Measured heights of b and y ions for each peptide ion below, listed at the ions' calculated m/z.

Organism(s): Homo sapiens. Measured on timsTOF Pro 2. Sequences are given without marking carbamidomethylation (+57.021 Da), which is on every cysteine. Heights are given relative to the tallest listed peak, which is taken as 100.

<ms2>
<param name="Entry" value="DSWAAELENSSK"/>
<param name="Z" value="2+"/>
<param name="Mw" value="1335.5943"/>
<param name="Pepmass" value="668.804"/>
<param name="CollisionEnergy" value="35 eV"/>
<mz>321.177 435.220 564.262 677.346 877.426 948.463</mz>
<relInt>92.3 100.0 65.0 86.7 88.1 65.7</relInt>
<ion>"y3" "y4" "y5" "y6" "y8" "y9"</ion>
</ms2>

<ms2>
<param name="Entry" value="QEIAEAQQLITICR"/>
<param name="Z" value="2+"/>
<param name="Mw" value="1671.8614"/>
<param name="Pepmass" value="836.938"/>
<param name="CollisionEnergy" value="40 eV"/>
<mz>335.150 371.193 442.230 448.234 549.281 571.272 642.309 662.365 770.368 775.449 898.427 903.508 1011.511 1031.567 1102.604 1124.595 1302.683</mz>
<relInt>67.3 68.4 73.9 42.7 81.9 29.2 69.9 100.0 59.3 94.0 59.8 95.5 55.3 23.1 54.8 59.8 62.3</relInt>
<ion>"y2" "b3" "b4" "y3" "y4" "b5" "b6" "y5" "b7" "y6" "b8" "y7" "b9" "y8" "y9" "b10" "y11"</ion>
</ms2>

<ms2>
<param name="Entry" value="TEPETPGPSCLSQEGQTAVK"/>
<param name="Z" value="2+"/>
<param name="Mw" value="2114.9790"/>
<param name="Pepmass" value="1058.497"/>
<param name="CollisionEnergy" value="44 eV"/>
<mz>317.218 328.150 457.193 558.241 603.346 947.479 1056.430 1169.514 1220.594 1307.626 1558.753</mz>
<relInt>100.0 24.3 37.1 82.9 18.6 19.5 39.0 27.6 39.0 47.1 25.7</relInt>
<ion>"y3" "b3" "b4" "b5" "y6" "y9" "b10" "b11" "y11" "y12" "y15"</ion>
</ms2>

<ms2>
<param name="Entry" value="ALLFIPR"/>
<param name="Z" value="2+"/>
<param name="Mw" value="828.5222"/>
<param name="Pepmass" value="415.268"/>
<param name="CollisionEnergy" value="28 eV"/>
<mz>272.172 298.213 385.256 445.281 532.324 645.408 758.492</mz>
<relInt>18.3 8.8 27.4 5.6 100.0 96.4 10.0</relInt>
<ion>"y2" "b3" "y3" "b4" "y4" "y5" "y6"</ion>
</ms2>